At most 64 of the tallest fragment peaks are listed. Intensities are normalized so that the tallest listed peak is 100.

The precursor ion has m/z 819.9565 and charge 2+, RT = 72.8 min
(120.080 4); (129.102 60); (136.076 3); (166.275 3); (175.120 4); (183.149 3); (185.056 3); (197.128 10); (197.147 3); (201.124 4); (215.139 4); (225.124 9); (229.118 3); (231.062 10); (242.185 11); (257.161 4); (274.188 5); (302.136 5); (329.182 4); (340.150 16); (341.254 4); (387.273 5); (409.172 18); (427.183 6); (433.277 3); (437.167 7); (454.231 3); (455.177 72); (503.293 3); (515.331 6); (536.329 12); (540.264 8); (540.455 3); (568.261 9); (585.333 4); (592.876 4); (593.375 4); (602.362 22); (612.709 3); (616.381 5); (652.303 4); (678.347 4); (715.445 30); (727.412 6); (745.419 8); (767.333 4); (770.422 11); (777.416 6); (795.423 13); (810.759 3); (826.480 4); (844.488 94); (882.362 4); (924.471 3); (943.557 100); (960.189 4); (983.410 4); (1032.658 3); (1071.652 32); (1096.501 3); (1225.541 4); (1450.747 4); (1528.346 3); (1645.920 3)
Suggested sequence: [Gln->pyro-Glu]-QLDDLKVELSQLRV (prob. 0.99)
Modified residues: cyclisation to pyroglutamate on the N-terminus; Mass error: -0.2 ppm; Measured neutral mass: 1637.898 Da; Order taken from the database: Q1-L2, R13-V14
Marked peaks: [(943.557, "y(8)"), (844.488, "y(7)"), (455.177, "b(4)"), (1071.652, "y(9)"), (715.445, "y(6)"), (602.362, "y(5)"), (340.150, "b(3)"), (795.423, "b(7)"), (536.329, "y(9)^2"), (242.185, "internal-LK"), (197.128, "a(2)"), (231.062, "internal-DD"), (225.124, "b(2)"), (568.261, "b(5)"), (540.264, "a(5)"), (437.167, "b(4)-18"), (427.183, "a(4)"), (777.416, "b(7)-18"), (515.331, "y(4)"), (274.188, "y(2)"), (387.273, "y(3)"), (826.480, "y(7)-18"), (201.124, "internal-LS"), (341.254, "internal-LKV"), (593.375, "y(10)^2 iso1"), (678.347, "b(6)-18"), (585.333, "y(5)-17"), (257.161, "y(2)-17"), (592.876, "y(10)^2"), (329.182, "internal-LSQ"), (229.118, "internal-LD"), (924.471, "b(8)")]

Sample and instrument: The sample derives from Homo sapiens. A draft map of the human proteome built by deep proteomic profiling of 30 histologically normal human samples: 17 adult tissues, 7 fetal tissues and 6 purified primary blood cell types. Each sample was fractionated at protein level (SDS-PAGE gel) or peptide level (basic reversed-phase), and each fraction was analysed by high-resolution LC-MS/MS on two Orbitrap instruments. Fragmented using HCD.